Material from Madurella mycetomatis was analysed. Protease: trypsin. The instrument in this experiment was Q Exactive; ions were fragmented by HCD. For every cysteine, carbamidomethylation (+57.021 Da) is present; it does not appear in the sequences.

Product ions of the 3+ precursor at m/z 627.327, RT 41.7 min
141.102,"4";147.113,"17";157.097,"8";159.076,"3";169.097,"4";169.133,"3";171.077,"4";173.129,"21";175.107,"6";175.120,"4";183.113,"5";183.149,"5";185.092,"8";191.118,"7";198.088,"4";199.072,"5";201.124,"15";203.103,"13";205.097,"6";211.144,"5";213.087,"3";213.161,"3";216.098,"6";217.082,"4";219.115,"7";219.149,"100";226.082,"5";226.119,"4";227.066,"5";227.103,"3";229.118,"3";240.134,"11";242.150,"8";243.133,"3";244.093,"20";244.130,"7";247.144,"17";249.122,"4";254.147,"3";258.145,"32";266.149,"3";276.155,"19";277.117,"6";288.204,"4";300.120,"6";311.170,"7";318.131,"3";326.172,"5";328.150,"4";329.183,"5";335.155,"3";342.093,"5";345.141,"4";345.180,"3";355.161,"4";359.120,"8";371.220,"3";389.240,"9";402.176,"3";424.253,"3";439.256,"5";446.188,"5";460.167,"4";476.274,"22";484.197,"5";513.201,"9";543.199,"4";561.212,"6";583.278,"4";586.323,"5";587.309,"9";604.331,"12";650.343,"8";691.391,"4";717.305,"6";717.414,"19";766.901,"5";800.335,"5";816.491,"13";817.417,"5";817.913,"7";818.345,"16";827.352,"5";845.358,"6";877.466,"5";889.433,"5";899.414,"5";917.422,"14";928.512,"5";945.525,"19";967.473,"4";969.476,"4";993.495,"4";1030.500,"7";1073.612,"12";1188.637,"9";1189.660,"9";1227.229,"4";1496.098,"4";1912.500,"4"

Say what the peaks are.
{"147.113": "y1", "276.155": "y2", "389.240": "y3", "476.274": "y4", "604.331": "y5", "717.414": "y6", "816.491": "y7", "945.525": "y8", "1073.612": "y9", "1188.637": "y10", "766.901": "y13²⁺", "817.417": "y14²⁺", "247.144": "b2", "258.145": "y2-H2O", "586.323": "y5-H2O", "587.309": "y5-NH3", "650.343": "y11-NH3²⁺", "219.149": "a2", "173.129": "VT-CO internal", "175.107": "TT-CO internal", "183.113": "VT-H2O internal", "185.092": "TT-H2O internal", "198.088": "QS-H2O internal", "199.072": "TD-H2O internal", "201.124": "VT internal", "203.103": "TT internal", "213.161": "VL internal", "216.098": "QS internal", "217.082": "TD internal", "229.118": "EV internal", "242.150": "LQ internal", "243.133": "IE internal", "244.093": "DQ internal", "244.130": "DK internal", "300.120": "TTD-H2O internal", "311.170": "LQS-H2O internal", "318.131": "TTD internal", "329.183": "LQS internal", "345.141": "TDQ internal", "359.120": "DQD internal", "446.188": "TTDQ internal", "460.167": "TDQD internal", "817.913": "y14²⁺ iso1"}

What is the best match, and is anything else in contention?
FVTTDQDKEVLQSIEK (99%)

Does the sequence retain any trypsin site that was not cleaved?
1 altogether: after K8.